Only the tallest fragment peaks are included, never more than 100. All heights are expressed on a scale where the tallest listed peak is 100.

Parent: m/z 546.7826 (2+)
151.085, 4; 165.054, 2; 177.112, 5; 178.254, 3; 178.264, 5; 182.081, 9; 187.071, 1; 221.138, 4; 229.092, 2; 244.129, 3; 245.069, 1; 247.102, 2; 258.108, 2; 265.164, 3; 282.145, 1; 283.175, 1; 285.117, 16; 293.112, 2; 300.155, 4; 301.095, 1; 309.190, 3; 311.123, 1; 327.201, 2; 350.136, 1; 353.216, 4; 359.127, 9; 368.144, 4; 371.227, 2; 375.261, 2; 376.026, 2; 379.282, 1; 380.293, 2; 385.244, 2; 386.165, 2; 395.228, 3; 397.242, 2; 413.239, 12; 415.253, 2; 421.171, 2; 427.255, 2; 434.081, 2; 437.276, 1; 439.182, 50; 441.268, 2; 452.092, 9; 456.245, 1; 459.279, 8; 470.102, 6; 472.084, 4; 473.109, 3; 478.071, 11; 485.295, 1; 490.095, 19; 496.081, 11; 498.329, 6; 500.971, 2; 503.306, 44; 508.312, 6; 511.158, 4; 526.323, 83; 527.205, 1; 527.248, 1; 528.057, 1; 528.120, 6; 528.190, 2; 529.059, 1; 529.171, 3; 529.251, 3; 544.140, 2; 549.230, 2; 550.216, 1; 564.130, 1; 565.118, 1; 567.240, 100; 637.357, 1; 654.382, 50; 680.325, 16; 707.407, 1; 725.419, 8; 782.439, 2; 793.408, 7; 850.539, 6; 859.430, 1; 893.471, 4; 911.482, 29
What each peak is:
y1	182.081
internal GE	187.071
internal AGE	258.108
b3-H2O	282.145
y2-H2O	293.112
b3	300.155
y2	311.123
y3-H2O	350.136
y3	368.144
a4	385.244
internal QAGE	386.165
b4-H2O	395.228
b4	413.239
y4-H2O	421.171
y4	439.182
a5	498.329
b5-H2O	508.312
b5	526.323
y5-H2O	549.230
y5-NH3	550.216
y5	567.240
b6-NH3	637.357
b6	654.382
y6	680.325
b7-H2O	707.407
b7	725.419
b8	782.439
y7	793.408
b9-H2O	893.471
b9	911.482
Top candidate: EAVLIQAGEY
Estimated confidence: 99%
Mods: none
Molecular formula: C49H77N11O17
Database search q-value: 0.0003
Order not shown by the fragments: E1-V3

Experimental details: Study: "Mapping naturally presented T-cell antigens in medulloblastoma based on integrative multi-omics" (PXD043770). Species sampled: Homo sapiens. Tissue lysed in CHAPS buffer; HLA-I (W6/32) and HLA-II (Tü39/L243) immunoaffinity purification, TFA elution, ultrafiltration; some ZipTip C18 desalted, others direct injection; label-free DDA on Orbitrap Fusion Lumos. Experimental condition: material: brain tumor tissue; clinical group: medulloblastoma; extract: HLA class I immunoprecipitation (W6/32). The peptides were not produced by a protease digestion step. Acquisition: CID on Orbitrap Fusion Lumos.